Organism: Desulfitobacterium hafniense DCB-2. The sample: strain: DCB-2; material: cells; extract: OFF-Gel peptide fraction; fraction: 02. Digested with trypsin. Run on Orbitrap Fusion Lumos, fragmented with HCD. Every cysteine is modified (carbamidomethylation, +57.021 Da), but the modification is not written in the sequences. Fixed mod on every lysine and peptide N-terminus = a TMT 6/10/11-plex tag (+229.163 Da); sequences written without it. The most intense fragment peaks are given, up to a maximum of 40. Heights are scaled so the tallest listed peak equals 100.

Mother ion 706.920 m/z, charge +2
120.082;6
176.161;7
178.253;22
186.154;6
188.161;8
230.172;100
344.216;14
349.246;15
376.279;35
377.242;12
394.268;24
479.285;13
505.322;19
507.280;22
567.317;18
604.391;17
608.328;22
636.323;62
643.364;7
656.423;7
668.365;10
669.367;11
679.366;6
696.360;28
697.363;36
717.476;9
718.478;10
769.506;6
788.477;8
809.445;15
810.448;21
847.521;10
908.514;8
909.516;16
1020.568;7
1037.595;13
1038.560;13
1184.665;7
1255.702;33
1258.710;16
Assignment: FW(+3.99)EIVEK (0.90)
Modifications: oxidation to kynurenine on W2; Chemical formula: C62[13C]8H107N11[15N]2O17; Share of listed intensity explained: 41%; Backbone bonds with an ion: 6 of 6; Species: Desulfitobacterium hafniense; Neutral mass: 1411.825 Da; Residues whose order the peaks leave open: none
Interpreted peaks: 120.08 = immonium F, 230.17 = intact tag, 349.25 = a1, 376.28 = y1, 377.24 = b1, 505.32 = y2, 567.32 = b2, 604.39 = y3, 668.37 = a3, 696.36 = b3, 717.48 = y4, 809.45 = b4, 908.51 = b5